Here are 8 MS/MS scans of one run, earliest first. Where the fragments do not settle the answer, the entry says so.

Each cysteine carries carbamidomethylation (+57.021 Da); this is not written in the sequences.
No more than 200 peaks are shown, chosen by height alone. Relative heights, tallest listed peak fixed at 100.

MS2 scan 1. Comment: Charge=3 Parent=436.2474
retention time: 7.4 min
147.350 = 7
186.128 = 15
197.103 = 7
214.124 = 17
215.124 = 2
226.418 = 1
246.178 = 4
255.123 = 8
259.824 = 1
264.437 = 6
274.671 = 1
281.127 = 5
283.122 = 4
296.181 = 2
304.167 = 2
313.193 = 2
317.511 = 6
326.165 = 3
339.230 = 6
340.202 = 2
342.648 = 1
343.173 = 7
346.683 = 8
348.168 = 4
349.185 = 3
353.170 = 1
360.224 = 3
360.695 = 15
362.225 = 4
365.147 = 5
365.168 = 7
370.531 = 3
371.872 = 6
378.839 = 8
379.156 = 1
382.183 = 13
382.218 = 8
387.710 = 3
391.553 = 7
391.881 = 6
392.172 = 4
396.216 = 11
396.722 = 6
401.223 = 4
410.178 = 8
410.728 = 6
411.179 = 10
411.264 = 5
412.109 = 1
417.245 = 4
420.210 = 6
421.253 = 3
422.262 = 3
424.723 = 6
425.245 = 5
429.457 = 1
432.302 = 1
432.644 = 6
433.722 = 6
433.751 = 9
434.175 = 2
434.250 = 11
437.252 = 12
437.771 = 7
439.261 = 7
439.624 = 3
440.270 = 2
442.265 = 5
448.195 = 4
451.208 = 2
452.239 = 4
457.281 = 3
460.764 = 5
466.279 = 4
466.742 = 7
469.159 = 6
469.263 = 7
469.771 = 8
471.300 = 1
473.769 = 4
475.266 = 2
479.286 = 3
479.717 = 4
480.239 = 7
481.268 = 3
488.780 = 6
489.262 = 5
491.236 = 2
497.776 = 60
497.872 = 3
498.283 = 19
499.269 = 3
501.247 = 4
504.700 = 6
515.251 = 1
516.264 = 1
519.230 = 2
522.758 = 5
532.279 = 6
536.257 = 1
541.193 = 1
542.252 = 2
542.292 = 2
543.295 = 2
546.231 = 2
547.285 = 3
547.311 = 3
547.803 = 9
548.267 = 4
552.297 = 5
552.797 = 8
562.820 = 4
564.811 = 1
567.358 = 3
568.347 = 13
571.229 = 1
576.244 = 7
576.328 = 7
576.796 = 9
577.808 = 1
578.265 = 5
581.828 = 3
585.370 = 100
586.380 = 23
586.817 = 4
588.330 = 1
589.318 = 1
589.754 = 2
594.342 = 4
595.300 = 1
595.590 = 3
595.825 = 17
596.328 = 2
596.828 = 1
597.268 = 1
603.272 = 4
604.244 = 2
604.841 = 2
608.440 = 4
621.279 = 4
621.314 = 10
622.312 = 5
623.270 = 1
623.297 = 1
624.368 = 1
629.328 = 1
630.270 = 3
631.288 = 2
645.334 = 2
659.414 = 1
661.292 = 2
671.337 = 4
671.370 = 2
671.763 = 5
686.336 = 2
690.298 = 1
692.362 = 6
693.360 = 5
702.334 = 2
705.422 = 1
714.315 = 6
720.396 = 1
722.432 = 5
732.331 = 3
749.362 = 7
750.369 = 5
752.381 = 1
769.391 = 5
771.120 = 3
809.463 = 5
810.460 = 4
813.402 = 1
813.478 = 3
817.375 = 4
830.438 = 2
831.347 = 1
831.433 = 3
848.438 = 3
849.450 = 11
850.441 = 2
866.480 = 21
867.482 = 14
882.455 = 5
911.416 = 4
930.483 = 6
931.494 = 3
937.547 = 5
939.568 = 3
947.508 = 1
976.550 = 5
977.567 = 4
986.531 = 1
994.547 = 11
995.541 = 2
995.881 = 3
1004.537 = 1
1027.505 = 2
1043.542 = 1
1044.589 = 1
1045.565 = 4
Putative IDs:
1) VNVGAGSHPNKVK (99%)
Molecular formula: C56H95N19O17
Cleavages seen: 8 of 12
Order not shown by the fragments: V1-N2, P9-K11, V12-K13
Fragment annotation: 246.178: y2, 585.370: y5, 722.432: y6, 809.463: y7, 866.480: y8, 433.751: y8++, 469.263: y9++, 994.547: y10, 497.776: y10++, 547.311: y11++, 313.193: b3, 471.300: y4-NH3, 568.347: y5-NH3, 849.450: y8-NH3, 976.550: y10-H2O, 489.262: y10-NH3++, 595.825: y12-NH3++, 353.170: b8-NH3++, 1043.542: b11-H2O, 522.758: b11-NH3++, 596.328: y12-NH3++ M+1, 596.828: y12-NH3++ M+2, 810.460: y7 M+1, 867.482: y8 M+1

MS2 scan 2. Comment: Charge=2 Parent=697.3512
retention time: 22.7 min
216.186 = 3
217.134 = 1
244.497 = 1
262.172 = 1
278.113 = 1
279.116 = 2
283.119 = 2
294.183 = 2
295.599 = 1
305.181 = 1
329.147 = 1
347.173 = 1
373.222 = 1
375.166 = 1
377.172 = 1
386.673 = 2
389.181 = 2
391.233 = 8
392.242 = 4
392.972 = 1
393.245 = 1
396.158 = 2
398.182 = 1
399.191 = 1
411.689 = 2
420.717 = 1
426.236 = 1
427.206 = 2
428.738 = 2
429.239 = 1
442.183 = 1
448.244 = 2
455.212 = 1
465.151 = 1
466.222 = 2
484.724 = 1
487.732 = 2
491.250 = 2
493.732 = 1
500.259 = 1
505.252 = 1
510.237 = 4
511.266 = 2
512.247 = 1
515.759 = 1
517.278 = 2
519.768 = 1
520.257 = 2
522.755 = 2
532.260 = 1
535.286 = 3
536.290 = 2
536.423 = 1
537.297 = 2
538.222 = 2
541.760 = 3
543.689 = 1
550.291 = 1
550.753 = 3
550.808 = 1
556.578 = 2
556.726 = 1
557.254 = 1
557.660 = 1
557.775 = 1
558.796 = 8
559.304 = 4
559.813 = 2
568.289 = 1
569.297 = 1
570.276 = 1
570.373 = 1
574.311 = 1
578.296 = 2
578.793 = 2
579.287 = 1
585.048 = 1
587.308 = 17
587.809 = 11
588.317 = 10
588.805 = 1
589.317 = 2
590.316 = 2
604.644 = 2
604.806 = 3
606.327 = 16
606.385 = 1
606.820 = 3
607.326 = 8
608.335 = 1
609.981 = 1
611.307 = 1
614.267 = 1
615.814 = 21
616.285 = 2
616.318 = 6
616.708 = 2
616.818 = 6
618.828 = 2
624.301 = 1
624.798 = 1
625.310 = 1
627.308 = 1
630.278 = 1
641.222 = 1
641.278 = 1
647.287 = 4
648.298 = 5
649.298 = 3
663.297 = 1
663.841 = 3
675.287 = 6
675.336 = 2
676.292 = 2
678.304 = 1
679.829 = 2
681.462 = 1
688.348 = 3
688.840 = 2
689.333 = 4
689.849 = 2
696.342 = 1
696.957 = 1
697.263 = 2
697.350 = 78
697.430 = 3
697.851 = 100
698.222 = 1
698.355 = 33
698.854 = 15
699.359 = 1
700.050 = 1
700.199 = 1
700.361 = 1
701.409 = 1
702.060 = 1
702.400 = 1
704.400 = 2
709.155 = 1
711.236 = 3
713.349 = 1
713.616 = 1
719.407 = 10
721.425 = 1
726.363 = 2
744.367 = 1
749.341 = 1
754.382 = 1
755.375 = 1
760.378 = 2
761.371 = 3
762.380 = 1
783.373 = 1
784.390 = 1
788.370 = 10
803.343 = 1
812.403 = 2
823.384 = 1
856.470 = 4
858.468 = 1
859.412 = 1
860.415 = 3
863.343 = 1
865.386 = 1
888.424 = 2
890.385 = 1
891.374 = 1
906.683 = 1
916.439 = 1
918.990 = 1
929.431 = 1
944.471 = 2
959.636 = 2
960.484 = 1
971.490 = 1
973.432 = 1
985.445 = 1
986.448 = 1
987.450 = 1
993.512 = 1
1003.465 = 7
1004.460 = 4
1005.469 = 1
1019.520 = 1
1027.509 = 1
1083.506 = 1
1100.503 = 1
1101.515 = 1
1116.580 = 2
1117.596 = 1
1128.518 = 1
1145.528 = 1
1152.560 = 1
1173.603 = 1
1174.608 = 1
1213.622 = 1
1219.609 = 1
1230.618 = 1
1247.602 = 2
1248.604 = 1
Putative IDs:
1) YGGPYHIAGSPFK (99%)
Molecular formula: C67H92N16O17
Cleavages seen: 12 of 12
Order not shown by the fragments: none
Fragment annotation: 294.183: y2, 391.233: y3, 535.286: y5, 606.327: y6, 719.407: y7, 856.470: y8, 428.738: y8++, 1019.520: y9, 1116.580: y10, 558.796: y10++, 1173.603: y11, 587.308: y11++, 1230.618: y12, 615.814: y12++, 278.113: b3, 375.166: b4, 538.222: b5, 675.287: b6, 788.370: b7, 859.412: b8, 916.439: b9, 1003.465: b10, 1100.503: b11, 550.753: b11++, 1247.602: b12, 624.301: b12++, 373.222: y3-H2O, 517.278: y5-H2O, 701.409: y7-H2O, 550.291: y10-NH3++, 578.296: y11-H2O++, 578.793: y11-NH3++, 1213.622: y12-NH3, 606.820: y12-H2O++, 329.147: b6-H2O++, 985.445: b10-H2O, 541.760: b11-H2O++, 347.173: a4, 510.237: a5, 760.378: a7, 688.348: prec-H2O++, 688.840: prec-NH3++, 697.350: prec++, 389.181: GSPF internal, 398.182: PYH internal, 511.266: PYHI internal, 429.239: y8++ M+1, 587.809: y11++ M+1, 607.326: y6 M+1, 608.335: y6 M+2, 616.318: y12++ M+1, 616.818: y12++ M+2, 624.798: b12++ M+1, 676.292: b6 M+1, 697.851: prec++ M+1, 698.355: prec++ M+2, 698.854: prec++ M+3, 1004.460: b10 M+1, 1005.469: b10 M+2, 1248.604: b12 M+1

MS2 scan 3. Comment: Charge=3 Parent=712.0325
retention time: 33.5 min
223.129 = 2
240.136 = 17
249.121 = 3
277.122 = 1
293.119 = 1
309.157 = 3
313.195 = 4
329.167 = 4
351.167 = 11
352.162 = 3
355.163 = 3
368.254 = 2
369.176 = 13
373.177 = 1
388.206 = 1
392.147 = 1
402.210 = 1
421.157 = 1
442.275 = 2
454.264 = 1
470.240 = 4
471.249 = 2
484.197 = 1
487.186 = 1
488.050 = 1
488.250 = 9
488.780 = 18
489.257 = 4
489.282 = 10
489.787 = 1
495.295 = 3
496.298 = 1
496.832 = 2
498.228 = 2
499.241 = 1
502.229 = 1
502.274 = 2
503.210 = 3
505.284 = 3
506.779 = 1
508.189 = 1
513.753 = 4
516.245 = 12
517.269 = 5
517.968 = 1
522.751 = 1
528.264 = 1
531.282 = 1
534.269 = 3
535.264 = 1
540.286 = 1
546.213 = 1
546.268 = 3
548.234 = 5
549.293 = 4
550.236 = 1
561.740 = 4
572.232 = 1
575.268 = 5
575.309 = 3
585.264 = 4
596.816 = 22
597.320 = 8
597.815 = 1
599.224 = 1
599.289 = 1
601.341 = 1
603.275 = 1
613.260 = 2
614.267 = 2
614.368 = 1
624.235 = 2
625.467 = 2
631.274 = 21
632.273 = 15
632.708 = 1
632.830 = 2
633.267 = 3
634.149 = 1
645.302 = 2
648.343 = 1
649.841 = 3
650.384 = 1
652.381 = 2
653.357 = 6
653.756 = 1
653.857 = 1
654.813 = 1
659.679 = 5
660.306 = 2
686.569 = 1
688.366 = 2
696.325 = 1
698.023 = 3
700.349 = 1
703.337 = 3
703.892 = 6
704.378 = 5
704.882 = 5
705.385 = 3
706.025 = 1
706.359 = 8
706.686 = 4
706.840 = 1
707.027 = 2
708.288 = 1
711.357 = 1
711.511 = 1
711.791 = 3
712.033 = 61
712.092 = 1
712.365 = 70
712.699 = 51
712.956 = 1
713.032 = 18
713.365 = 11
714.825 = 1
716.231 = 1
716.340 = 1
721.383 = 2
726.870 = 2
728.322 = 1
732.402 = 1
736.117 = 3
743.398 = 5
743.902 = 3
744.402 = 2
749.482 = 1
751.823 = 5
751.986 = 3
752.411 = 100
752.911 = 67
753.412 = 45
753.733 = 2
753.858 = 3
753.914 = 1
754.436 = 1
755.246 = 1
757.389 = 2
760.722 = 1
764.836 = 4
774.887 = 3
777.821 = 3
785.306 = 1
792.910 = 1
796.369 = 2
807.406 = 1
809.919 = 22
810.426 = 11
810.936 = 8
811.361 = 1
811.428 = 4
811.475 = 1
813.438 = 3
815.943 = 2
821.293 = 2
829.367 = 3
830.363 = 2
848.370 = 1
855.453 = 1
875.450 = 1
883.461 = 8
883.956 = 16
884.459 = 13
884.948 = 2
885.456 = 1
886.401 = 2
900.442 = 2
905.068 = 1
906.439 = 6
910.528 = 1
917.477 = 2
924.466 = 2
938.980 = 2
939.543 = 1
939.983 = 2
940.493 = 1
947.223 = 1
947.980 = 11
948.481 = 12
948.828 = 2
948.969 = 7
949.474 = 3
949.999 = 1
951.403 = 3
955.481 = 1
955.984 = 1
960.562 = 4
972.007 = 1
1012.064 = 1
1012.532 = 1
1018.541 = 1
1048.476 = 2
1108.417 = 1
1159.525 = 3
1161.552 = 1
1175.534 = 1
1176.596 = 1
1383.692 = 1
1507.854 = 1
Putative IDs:
1) (-17.03)-QKEFDPTITDASLSLSSRR (99%)
Molecular formula: C91H148N26O33
Cleavages seen: 9 of 18
Order not shown by the fragments: Q1-K2, T9-D10, A11-L15, S16-R19
Fragment annotation: 505.284: y4, 488.780: y9++, 596.816: y11++, 653.357: y12++, 703.892: y13++, 752.411: y14++, 809.919: y15++, 883.461: y16++, 947.980: y17++, 240.136: b2, 369.176: b3, 516.245: b4, 631.274: b5, 728.322: b6, 829.367: b7, 488.250: y4-NH3, 601.341: y5-NH3, 688.366: y6-NH3, 743.398: y14-H2O++, 938.980: y17-H2O++, 351.167: b3-H2O, 498.228: b4-H2O, 613.260: b5-H2O, 811.361: b7-H2O, 706.840: b13-NH3++, 603.275: a5, 706.025: prec-H2O+++, 706.359: prec-NH3+++, 712.033: prec+++, 392.147: EFD internal, 528.264: PTITD internal, 489.257: y4-NH3 M+1, 489.282: y9++ M+1, 489.787: y9++ M+2, 597.320: y11++ M+1, 632.273: b5 M+1, 653.857: y12++ M+1, 712.365: prec+++ M+1, 712.699: prec+++ M+2, 713.032: prec+++ M+3, 743.902: y14-H2O++ M+1, 744.402: y14-H2O++ M+2, 752.911: y14++ M+1, 753.412: y14++ M+2, 753.914: y14++ M+3, 810.426: y15++ M+1, 830.363: b7 M+1, 948.481: y17++ M+1

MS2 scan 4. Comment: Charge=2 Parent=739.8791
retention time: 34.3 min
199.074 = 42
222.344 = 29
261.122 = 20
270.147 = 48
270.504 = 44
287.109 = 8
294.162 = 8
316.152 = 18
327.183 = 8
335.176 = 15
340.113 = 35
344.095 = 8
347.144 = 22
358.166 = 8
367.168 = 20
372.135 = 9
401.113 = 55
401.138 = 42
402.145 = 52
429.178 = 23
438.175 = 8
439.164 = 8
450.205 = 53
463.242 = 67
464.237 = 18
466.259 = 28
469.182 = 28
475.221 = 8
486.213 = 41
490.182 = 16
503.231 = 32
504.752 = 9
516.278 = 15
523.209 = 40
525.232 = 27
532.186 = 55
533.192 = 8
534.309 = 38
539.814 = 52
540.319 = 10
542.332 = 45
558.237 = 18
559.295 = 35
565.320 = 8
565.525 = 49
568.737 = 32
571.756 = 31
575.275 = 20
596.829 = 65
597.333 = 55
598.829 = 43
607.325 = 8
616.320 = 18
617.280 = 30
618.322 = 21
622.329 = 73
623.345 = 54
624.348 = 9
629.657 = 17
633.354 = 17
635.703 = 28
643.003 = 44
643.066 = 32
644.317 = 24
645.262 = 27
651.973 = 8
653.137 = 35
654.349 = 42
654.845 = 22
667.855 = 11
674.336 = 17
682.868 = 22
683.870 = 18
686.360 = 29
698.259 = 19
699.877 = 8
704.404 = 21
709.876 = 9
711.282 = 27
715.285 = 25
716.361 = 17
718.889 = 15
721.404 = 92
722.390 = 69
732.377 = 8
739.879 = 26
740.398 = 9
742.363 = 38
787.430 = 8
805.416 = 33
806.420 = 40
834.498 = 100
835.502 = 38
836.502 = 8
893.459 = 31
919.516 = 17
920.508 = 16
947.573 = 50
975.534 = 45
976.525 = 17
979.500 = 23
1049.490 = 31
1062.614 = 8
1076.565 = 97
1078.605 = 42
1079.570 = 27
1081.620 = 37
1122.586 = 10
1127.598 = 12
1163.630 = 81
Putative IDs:
1) DTVSTGLTAAVNMAK (90%)
Molecular formula: C61H107N17O23S
Cleavages seen: 6 of 14
Order not shown by the fragments: D1-V3, G6-L7, T8-A9, A10-V11, N12-K15
Fragment annotation: 463.242: y4, 633.354: y6, 805.416: y8, 975.534: y10, 1076.565: y11, 1163.630: y12, 316.152: b3, 674.336: b7, 616.320: y6-NH3, 787.430: y8-H2O, 199.074: b2-H2O, 486.213: b5-H2O, 739.879: prec++

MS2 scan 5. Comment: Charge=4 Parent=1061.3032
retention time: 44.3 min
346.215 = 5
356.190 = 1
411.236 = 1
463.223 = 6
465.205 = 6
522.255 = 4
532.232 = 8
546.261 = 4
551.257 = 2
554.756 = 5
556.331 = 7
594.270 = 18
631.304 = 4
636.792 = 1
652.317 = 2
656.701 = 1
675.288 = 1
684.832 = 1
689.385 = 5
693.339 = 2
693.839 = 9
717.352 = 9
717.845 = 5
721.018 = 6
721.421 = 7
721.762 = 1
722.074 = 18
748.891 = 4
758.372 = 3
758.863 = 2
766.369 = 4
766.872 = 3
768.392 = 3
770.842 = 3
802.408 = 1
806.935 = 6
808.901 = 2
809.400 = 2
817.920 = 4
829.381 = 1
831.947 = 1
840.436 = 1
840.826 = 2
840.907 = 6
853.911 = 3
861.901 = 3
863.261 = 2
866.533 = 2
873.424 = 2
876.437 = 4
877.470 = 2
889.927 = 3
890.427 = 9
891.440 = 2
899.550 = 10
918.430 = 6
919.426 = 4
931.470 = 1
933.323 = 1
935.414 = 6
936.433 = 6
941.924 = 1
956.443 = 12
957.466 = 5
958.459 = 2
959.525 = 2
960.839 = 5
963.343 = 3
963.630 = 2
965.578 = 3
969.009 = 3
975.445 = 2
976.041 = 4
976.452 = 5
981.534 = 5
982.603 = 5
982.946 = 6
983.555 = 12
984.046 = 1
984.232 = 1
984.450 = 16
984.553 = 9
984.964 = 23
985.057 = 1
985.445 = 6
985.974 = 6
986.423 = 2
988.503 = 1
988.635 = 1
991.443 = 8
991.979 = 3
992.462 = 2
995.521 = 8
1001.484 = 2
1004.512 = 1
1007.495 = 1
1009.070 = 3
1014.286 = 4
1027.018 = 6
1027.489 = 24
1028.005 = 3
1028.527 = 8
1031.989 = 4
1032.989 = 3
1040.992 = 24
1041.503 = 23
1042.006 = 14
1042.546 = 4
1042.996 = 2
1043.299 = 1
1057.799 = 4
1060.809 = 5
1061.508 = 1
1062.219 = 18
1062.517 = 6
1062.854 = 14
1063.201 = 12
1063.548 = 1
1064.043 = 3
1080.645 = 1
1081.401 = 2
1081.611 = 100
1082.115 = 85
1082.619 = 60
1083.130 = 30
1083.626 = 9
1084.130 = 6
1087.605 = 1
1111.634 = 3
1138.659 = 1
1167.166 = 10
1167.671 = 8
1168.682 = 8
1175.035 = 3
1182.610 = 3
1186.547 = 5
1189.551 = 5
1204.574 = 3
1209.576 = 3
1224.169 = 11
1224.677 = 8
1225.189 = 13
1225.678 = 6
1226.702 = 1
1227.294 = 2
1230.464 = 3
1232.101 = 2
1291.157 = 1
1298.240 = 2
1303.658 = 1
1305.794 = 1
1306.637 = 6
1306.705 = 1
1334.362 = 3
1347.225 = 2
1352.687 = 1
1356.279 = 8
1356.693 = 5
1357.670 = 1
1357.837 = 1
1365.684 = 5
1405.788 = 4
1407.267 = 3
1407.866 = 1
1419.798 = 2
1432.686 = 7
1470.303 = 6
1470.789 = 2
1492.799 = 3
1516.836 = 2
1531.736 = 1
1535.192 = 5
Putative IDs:
1) FVPREEGPYEVEVTYDGIPVPGSPFSLEAVPPTKPSKVK (60%)
2) anything else (40%)
Fragment annotation: 983.555: y19++, 1081.611: y21++, 721.421: y21+++, 1224.169: y24++, 1405.788: y27++, 1470.303: y28++, 1365.684: y38+++, 758.372: b6, 1204.574: b10, 652.317: b11++, 1432.686: b12, 1531.736: b13, 766.369: b13++, 984.450: b17++, 1040.992: b18++, 866.533: y8-H2O, 1347.225: y26-H2O++, 1186.547: b10-H2O, 594.270: b10-NH3++, 889.927: b15-NH3++, 975.445: b17-H2O++, 1031.989: b18-H2O++, 721.762: y21+++ M+1, 766.872: b13++ M+1, 1041.503: b18++ M+1, 1042.006: b18++ M+2, 1082.115: y21++ M+1, 1082.619: y21++ M+2, 1083.130: y21++ M+3, 1224.677: y24++ M+1, 1225.189: y24++ M+2

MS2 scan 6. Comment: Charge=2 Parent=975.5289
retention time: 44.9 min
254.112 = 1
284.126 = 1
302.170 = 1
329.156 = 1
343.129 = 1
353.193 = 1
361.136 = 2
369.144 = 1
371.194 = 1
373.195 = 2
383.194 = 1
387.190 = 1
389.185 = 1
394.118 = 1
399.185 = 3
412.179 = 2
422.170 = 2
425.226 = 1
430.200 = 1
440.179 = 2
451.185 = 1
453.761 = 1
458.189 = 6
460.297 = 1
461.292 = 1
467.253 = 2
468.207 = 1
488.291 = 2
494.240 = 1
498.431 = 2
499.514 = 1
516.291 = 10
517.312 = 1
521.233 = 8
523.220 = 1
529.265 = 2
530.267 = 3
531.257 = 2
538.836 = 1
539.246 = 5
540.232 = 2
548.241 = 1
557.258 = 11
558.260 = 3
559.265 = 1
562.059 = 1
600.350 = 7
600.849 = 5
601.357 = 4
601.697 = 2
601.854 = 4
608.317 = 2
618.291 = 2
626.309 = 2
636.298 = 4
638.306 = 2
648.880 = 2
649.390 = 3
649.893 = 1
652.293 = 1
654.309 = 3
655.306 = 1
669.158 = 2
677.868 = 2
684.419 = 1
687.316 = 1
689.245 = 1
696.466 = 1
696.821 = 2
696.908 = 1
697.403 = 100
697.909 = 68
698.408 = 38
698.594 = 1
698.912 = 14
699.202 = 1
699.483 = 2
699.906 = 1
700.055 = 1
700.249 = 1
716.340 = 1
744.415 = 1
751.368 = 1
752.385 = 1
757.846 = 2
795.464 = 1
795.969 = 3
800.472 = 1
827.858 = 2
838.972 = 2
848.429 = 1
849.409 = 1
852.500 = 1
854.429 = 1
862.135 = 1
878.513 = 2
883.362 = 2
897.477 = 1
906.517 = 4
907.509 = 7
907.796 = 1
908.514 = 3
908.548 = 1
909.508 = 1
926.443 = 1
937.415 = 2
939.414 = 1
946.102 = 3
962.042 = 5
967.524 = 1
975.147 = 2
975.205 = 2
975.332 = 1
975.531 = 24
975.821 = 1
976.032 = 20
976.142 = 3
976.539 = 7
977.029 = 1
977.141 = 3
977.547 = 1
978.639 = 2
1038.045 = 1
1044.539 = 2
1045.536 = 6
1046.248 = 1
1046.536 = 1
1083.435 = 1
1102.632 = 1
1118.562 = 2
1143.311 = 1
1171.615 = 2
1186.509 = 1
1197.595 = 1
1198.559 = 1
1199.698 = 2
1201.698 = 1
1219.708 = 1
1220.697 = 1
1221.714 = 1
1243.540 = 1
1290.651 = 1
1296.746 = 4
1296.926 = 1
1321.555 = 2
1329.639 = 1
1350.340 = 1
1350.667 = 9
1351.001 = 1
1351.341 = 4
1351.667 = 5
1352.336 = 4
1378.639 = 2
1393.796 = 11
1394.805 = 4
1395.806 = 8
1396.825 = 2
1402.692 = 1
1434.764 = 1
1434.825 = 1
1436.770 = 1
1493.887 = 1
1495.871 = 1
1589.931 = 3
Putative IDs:
1) DASSPVPPPPVPPPVPPFR (99%)
Molecular formula: C93H140N22O24
Cleavages seen: 9 of 18
Order not shown by the fragments: D1-S3, P10-V11, P12-V15, P16-R19
Fragment annotation: 516.291: y4, 906.517: y8, 1102.632: y10, 1199.698: y11, 600.350: y11++, 1296.746: y12, 648.880: y12++, 1393.796: y13, 697.403: y13++, 1589.931: y15, 795.464: y15++, 838.972: y16++, 361.136: b4, 458.189: b5, 557.258: b6, 654.309: b7, 751.368: b8, 848.429: b9, 1044.539: b11, 1434.764: b15, 343.129: b4-H2O, 440.179: b5-H2O, 539.246: b6-H2O, 636.298: b7-H2O, 529.265: a6, 975.531: prec++, 371.194: SSPV internal, 558.260: b6 M+1, 559.265: b6 M+2, 600.849: y11++ M+1, 601.357: y11++ M+2, 601.854: y11++ M+3, 697.909: y13++ M+1, 698.408: y13++ M+2, 698.912: y13++ M+3, 976.032: prec++ M+1, 976.539: prec++ M+2, 1394.805: y13 M+1

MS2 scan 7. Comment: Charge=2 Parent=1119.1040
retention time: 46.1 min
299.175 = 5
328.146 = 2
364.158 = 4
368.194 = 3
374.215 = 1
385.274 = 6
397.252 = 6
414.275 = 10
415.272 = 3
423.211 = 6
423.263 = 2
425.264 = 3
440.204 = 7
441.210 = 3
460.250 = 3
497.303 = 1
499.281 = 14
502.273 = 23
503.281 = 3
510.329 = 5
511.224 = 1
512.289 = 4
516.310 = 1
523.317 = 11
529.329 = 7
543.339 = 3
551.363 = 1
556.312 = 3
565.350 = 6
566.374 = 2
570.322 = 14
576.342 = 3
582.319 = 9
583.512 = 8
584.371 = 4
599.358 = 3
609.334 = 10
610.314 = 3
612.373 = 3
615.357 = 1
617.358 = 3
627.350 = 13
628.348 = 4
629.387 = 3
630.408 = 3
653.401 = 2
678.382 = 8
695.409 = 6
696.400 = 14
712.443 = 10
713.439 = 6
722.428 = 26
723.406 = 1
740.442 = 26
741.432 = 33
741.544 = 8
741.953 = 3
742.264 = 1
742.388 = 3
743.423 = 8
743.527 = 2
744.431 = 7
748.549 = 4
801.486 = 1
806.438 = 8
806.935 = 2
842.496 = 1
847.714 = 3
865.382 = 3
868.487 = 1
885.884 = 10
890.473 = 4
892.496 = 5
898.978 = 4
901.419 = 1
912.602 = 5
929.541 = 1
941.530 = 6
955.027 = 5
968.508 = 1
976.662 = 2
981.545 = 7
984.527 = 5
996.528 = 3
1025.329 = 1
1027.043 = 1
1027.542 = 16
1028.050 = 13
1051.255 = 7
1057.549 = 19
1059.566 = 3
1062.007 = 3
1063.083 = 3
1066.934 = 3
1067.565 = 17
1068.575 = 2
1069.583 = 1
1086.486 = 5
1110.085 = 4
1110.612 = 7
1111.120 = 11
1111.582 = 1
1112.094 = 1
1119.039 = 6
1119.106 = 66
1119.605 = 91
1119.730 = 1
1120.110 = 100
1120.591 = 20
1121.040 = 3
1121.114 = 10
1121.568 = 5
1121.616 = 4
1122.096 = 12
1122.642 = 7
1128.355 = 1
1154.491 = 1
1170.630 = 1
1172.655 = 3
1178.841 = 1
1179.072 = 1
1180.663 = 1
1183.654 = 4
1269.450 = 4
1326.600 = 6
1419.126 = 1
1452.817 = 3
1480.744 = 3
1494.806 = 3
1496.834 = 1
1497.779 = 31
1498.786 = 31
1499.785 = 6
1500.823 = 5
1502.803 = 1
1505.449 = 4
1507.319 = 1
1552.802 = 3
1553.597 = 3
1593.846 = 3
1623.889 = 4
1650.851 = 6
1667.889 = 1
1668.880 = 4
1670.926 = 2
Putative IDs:
1) LASGLQGLPTELQWQLQQAR (99%)
Molecular formula: C99H161N29O30
Cleavages seen: 11 of 19
Order not shown by the fragments: L1-A2, S3-G4, L5-Q6, P9-E11, Q13-W14, Q18-R20
Fragment annotation: 374.215: y3, 502.273: y4, 615.357: y5, 743.423: y6, 1057.549: y8, 1170.630: y9, 1497.779: y12, 1667.889: y14, 955.027: y16++, 1027.043: y18++, 570.322: b6, 627.350: b7, 740.442: b8, 1067.565: b11, 1180.663: b12, 1494.806: b14, 1480.744: y12-NH3, 1593.846: y13-NH3, 1650.851: y14-NH3, 609.334: b7-H2O, 610.314: b7-NH3, 722.428: b8-H2O, 723.406: b8-NH3, 1110.085: prec-H2O++, 1110.612: prec-NH3++, 1119.106: prec++, 503.281: y4 M+1, 628.348: b7 M+1, 744.431: y6 M+1, 1068.575: b11 M+1, 1069.583: b11 M+2, 1111.120: prec-NH3++ M+1, 1119.605: prec++ M+1, 1120.110: prec++ M+2, 1498.786: y12 M+1, 1499.785: y12 M+2

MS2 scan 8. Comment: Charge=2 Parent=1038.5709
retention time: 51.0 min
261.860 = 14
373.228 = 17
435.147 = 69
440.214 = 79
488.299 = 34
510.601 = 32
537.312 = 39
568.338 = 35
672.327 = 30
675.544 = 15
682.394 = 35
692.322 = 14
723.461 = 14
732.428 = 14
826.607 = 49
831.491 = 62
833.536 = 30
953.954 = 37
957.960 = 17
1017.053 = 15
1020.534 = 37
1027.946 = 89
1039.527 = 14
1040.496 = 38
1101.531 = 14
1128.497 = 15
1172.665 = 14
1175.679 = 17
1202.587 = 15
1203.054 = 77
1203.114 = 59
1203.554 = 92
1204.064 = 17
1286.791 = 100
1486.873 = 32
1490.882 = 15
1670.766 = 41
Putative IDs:
1) AYQIDTVINLNVPFEVIK (90%)
Molecular formula: C97H154N22O28
Cleavages seen: 5 of 17
Order not shown by the fragments: A1-T6, V7-I8, N9-N11, P13-F14, E15-K18
Fragment annotation: 488.299: y4, 732.428: y6, 831.491: y7, 1172.665: y10, 692.322: b6

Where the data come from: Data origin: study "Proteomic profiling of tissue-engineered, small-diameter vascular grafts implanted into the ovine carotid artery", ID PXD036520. The sample derives from Ovis aries. Proteomic profiling of biodegradable small-diameter tissue-engineered vascular grafts explanted from the sheep carotid artery after long-term implantation, to find molecular signatures of graft remodelling or failure. Grafts are compared with intact contralateral carotid arteries from the same animals. The digest was prepared with trypsin. Instrument of acquisition: timsTOF Pro.